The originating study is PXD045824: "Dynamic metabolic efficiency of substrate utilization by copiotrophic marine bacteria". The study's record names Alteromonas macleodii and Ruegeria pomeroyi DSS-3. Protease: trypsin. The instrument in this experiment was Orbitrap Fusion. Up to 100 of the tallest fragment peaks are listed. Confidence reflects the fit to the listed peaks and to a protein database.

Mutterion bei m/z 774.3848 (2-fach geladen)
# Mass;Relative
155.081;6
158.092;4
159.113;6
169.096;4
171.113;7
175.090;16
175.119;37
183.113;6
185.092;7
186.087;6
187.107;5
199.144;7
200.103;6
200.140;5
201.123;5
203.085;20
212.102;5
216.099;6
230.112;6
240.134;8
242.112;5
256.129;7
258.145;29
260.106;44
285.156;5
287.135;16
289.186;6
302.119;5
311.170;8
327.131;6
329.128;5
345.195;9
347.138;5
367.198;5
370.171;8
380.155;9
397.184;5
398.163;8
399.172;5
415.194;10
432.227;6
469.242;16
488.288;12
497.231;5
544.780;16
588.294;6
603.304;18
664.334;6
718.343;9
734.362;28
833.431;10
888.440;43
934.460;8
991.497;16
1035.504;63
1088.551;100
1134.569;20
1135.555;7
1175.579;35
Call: AMGLSPGTVATQMQR [very high, 99%]
Mods: none
Formula: C63H110N20O21S2
Calculated mass: 1546.7596 Da
Precursor mass error: -2.9 ppm
Explained intensity: 53%
Backbone bonds with an ion: 8 of 14
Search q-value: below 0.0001
Protein: 20-beta-hydroxysteroid dehydrogenase, putative (SPO3440, Q5LMX2)
Position in protein: 178-192
Protein's organism: Ruegeria pomeroyi
Neutral mass: 1546.755 Da
Labelled peaks:
1088.551	y10
260.106	b3
175.119	y1
1175.579	y11
258.145	internal GLS
734.362	y6
203.085	b2
991.497	y9
175.090	a2
544.780	y10^2
833.431	y7
240.134	internal GLS-H2O
171.113	internal GL
185.092	internal SP
256.129	internal PGT
183.113	internal LS-H2O
588.294	y11^2
155.081	internal PG
230.112	internal TQ
201.123	internal LS
212.102	internal TQ-H2O
242.112	internal SPG
158.092	y1-NH3